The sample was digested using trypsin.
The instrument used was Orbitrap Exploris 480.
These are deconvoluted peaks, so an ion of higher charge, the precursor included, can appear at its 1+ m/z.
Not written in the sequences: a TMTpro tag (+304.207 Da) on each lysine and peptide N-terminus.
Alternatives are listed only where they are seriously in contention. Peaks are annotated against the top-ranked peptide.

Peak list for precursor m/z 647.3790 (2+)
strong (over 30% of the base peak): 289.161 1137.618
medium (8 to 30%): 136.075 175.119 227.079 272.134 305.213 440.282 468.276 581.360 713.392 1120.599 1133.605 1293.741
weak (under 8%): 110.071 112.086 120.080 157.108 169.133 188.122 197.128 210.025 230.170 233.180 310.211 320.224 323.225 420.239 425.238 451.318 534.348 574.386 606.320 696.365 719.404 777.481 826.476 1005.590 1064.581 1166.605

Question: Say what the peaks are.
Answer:
| m/z | ion |
|---|---|
| 175.12 | y(1) |
| 289.16 | y(2) |
| 713.39 | y(6) |
| 826.48 | y(7) |
| 468.28 | b(1) |
| 581.36 | b(2) |
| 777.48 | b(4) |
| 1005.59 | b(6) |
| 157.11 | y(1)-H2O |
| 272.13 | y(2)-NH3 |
| 696.37 | y(6)-NH3 |
| 440.28 | a(1) |
| 1293.74 | p |
| 310.21 | internal-LPV |
| 425.24 | internal-PVLD |
| 112.09 | immonium R-NH3 |
| 136.08 | immonium Y |
| 305.21 | whole tag |

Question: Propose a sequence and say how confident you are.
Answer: YLPVLDNR [0.98]

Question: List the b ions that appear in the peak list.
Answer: b1, b2, b4 and b6.

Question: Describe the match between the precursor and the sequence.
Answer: +1.6 ppm, based on a calculated m/z of 647.3779.

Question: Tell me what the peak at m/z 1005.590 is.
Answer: m/z 1005.590, ion b(6), the first 6 residues (YLPVLD), charge 1+.